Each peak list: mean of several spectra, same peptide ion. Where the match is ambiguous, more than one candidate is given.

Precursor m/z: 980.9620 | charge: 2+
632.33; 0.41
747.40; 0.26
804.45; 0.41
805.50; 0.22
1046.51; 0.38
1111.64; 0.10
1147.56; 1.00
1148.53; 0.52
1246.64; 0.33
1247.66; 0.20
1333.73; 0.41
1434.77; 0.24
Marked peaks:
m/z 632.33: y6+
m/z 747.40: y7+ +D
m/z 1046.51: y10+ +EGI
m/z 1147.56: y11+ +T
m/z 1246.64: y12+ +V
m/z 1333.73: y13+ +S
m/z 1434.77: y14+ +T
m/z 1148.53: y11+ 13C
m/z 1247.66: y12+ 13C
Sequence: EYSM(ox)TSVTEGIDAIATTR
Estimated probability: 90%
Lower-ranked matches: none found
Modifications: oxidation on M4
Intensity explained: 84%
Bonds covered: 7 of 17
Order taken from the database: E1-M4, E9-I11, A13-R18

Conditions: The sample was sourced from Zea mays. Tandem mass spectra were obtained by HCD. The fragment scans are low resolution (about ±0.5 m/z).